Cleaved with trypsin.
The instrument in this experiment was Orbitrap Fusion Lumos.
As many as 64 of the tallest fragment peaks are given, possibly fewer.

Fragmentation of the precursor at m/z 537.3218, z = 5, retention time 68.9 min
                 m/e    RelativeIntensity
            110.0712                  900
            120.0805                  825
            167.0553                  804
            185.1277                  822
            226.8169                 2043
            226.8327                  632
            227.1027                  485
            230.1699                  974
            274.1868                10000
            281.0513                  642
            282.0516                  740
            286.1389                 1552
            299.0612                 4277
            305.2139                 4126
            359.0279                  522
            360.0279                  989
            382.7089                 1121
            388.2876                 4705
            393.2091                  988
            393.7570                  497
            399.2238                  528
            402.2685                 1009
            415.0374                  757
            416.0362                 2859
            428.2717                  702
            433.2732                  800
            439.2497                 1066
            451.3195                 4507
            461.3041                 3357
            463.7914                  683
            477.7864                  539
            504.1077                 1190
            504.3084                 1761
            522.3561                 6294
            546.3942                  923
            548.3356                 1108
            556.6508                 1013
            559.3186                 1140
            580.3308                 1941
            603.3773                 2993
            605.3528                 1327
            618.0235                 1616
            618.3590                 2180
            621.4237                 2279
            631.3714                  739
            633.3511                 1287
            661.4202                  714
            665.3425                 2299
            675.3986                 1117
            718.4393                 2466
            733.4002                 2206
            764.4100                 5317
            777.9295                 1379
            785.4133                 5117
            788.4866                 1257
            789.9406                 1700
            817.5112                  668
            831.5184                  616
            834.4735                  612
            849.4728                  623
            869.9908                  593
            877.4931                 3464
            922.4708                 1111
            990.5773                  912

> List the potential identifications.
{"LK(+304.21)DGLLAIAEK(+304.21)HPEIGDVR": 0.99}

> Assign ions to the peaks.
110.0712 = imm H; 274.1868 = y2+; 286.1389 = DGL internal; 305.2139 = intact tag; 393.2091 = y7++; 399.2238 = DGLL internal; 546.3942 = b2+; 556.6508 = y12+++; 559.3186 = y5+; 580.3308 = y13+++; 605.3528 = K(+304.21)DG internal; 618.0235 = y14+++; 618.3590 = y14+++ isotope; 661.4202 = b3+; 718.4393 = b4+; 733.4002 = y10-H2O++; 777.9295 = y11++; 785.4133 = y7+; 831.5184 = b5+; 834.4735 = y12++; 869.9908 = y13++; 922.4708 = y8+

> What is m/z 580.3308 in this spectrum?
Peak at m/z 580.3308, assigned y13+++: the last 13 residues (AIAEKHPEIGDVR), charge 3+.

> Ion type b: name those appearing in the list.
b2, b3, b4 and b5.